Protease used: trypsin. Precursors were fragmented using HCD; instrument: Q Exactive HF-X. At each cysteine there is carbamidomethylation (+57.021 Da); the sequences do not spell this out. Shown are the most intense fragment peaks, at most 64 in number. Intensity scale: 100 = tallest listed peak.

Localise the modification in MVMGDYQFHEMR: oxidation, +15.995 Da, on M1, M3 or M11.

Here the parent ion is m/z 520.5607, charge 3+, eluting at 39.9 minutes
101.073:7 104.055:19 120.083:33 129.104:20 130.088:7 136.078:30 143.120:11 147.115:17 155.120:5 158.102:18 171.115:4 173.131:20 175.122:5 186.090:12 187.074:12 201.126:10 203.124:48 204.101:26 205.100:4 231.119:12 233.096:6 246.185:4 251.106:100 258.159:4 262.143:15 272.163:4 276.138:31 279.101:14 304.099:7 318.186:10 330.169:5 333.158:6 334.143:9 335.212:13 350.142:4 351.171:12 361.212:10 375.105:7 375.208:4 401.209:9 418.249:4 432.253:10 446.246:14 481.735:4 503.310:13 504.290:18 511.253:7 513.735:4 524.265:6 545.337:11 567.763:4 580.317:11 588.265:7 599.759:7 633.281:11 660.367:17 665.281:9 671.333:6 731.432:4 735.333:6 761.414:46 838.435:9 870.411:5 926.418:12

The ions y4 at 588.265, y9²⁺ at 599.759 and y5 at 735.333 fit M11 and not M3. The observation of b2 at 231.119, y9²⁺ at 599.759 and y10²⁺ at 665.281 is consistent with M11 and inconsistent with M1. Site = M11; peptide = MVMGDYQFHEM[+15.9949]R.

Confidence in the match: 0.99
Matched peaks: 175.122 [y1], 588.265 [y4], 735.333 [y5], 513.735 [y7²⁺], 599.759 [y9²⁺], 665.281 [y10²⁺], 231.119 [b2], 258.159 [y2-CH4SO], 524.265 [y4-CH4SO], 671.333 [y5-CH4SO], 481.735 [y7-CH4SO²⁺], 567.763 [y9-CH4SO²⁺], 633.281 [y10-CH4SO²⁺], 203.124 [a2], 304.099 [int MGD], 101.073 [imm Q], 104.055 [imm M], 120.083 [imm F], 136.078 [imm Y]